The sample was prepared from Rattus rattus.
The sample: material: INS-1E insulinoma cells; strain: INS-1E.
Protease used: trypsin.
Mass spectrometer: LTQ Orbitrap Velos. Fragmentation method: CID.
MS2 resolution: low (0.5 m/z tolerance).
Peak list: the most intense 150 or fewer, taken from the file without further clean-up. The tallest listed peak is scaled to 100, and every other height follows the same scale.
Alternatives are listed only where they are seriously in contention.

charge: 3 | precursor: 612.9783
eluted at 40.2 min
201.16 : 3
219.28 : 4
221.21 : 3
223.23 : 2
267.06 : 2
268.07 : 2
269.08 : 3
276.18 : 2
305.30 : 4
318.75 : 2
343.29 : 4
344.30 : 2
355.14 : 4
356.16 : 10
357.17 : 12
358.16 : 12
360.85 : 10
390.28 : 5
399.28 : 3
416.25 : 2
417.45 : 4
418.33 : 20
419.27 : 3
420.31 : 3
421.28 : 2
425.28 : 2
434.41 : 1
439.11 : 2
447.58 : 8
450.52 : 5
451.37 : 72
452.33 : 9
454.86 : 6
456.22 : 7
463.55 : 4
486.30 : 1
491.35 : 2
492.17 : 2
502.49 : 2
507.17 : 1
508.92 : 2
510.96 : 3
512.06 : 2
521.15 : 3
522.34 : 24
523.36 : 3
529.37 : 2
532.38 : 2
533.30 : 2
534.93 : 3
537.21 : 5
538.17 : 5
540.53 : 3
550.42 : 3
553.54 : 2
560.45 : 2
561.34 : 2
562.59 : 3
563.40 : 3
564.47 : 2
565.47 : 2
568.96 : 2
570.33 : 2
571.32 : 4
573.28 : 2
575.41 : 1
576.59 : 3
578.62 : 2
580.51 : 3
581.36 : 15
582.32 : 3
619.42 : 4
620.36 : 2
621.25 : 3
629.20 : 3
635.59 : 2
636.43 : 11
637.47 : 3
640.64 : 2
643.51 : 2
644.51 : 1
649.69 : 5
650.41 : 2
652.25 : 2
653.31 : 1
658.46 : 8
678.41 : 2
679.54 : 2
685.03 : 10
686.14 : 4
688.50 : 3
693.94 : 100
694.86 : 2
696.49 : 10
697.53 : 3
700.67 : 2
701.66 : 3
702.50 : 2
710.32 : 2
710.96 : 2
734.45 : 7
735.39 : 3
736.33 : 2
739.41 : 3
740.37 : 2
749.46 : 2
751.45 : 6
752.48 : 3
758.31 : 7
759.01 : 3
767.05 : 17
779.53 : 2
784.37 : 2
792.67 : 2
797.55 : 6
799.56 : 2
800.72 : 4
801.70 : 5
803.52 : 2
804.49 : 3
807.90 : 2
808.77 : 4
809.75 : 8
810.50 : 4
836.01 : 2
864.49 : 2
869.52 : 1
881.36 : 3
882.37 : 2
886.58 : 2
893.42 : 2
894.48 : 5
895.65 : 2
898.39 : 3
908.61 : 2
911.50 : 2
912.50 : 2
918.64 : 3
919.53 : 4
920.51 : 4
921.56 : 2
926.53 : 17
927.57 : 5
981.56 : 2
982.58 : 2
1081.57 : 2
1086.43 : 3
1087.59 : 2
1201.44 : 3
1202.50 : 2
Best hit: [iTRAQ8plex]-LYDTEC[Carbamidomethyl]DNAK[iTRAQ8plex]
Match confidence: 0.99
Modifications: an iTRAQ 8-plex tag on the N-terminus, carbamidomethylation on C6 and an iTRAQ 8-plex tag on K10 | Theoretical neutral mass: 1835.9185 Da | Precursor mass error: -2.9 ppm | Matched intensity: 48% | Protein: Gamma-aminobutyric acid type B receptor subunit 2 (Gabbr2, O88871) | Location: 102-111 | Stretches of unproven order: none
Identified fragments: b1 418.33, b1 M+1 419.27, y1 451.37, y1 M+1 452.33, y5^2+ 456.22, y2 522.34, y2 M+1 523.36, y7^2+ 571.32, b2 581.36, b2 M+1 582.32, y3-NH3 619.42, y3-NH3 M+1 620.36, y3 636.43, y3 M+1 637.47, b9-H2O^2+ 685.03, b9^2+ 693.94, b3 696.49, b3 M+1 697.53, y4-NH3 734.45, y4-NH3 M+1 735.39, y4 751.45, y4 M+1 752.48, b4 797.55, y5 911.50, b5 926.53, b5 M+1 927.57